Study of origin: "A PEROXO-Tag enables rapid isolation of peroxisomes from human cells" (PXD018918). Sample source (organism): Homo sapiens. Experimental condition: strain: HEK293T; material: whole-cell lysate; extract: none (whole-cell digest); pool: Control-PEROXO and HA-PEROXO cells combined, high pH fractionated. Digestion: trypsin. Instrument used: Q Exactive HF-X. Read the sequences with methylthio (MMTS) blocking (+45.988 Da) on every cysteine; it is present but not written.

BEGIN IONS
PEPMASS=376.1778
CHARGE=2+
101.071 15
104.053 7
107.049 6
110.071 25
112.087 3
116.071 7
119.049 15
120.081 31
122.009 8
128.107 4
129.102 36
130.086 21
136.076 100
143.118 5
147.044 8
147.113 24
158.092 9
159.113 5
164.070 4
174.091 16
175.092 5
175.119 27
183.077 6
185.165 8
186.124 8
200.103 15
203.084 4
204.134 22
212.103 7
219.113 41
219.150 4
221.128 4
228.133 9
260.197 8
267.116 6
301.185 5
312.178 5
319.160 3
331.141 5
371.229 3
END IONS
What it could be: {"IVACDGK": "90%"}
PTMs: only the fixed ones
Chemical formula: C30H54N8O10S2
Theoretical neutral mass: 750.3404 Da
Mass error: +0.8 ppm
Backbone bonds with an ion: 3 of 6
From protein: Transcription initiation factor IIA subunit 2 (GTF2A2, P52657)
Organism: Homo sapiens
Observed mass: 750.341 Da
Residues the ladder does not order: I1-C4
Fragment matches: 129.10 [y1-H2O]; 130.09 [y1-NH3]; 147.11 [y1]; 185.17 [a2]; 186.12 [y2-H2O]; 204.13 [y2]; 319.16 [y3]